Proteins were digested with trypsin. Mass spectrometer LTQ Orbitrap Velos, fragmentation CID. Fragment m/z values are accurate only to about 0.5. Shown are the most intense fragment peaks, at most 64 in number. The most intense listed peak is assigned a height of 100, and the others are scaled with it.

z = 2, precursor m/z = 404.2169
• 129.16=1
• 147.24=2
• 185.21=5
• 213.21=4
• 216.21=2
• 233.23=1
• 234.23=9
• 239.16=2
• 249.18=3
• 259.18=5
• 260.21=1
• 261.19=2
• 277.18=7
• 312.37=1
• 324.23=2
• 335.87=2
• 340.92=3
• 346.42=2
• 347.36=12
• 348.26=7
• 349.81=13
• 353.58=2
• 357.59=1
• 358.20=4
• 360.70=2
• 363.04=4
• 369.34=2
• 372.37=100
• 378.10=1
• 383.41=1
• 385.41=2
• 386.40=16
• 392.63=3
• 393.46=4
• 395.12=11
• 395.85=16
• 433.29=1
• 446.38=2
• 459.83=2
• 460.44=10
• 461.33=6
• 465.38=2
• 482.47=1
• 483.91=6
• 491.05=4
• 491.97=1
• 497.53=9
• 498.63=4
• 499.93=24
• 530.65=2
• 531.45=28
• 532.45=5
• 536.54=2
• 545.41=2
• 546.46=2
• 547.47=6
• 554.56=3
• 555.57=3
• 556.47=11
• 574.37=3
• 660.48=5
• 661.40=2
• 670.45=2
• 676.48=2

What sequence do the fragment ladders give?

Precursor record: m/z 404.2169 | charge 2+ | neutral mass 806.419 Da.

y ions, from the C-terminus, starting at water plus a proton (19.018):
y2 234.23: +215.21 = a gap that may be K/Q + S, or N + T (this step gives no order)
y3 347.36: +113.13 = L/I
y4 460.44: +113.08 = L/I
y5 531.45: +71.01 = A
y6 660.48: +129.03 = E
MH+ exceeds the last y ion by 146.95, corresponding to tentatively F, or M(+15.99)

Here is the b series, read from the N-terminus and starting from a proton (1.007):
b2 277.18: +276.17 = a gap that may be E + F, or E + M(+15.99), or L/I + Y (this step gives no order)
b3 348.26: +71.08 = A
b4 461.33: +113.07 = L/I
b5 574.37: +113.04 = L/I
From the final b ion to the whole peptide (MH+ minus water): 215.05 = a gap that may be K/Q + S, or N + T (this step gives no order)

The steps fix [146.95 Da]EALL[215.21 Da], where a mass stands for residues that they leave open. Read L as L or I.

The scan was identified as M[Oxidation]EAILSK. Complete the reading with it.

M[Oxidation] weighs 147.035, for the gap of 146.95.
SK weighs 215.127, for the gap of 215.21.
The peptide's calculated mass is 806.421 Da.

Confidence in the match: 99%
Fragment matches:
234.23	y2
249.18	a2
259.18	b2-H2O
277.18	b2
347.36	y3
348.26	b3
395.12	precursor-H2O^2
460.44	y4
461.33	b4
531.45	y5
532.45	y5 isotope
556.47	b5-H2O
574.37	b5
660.48	y6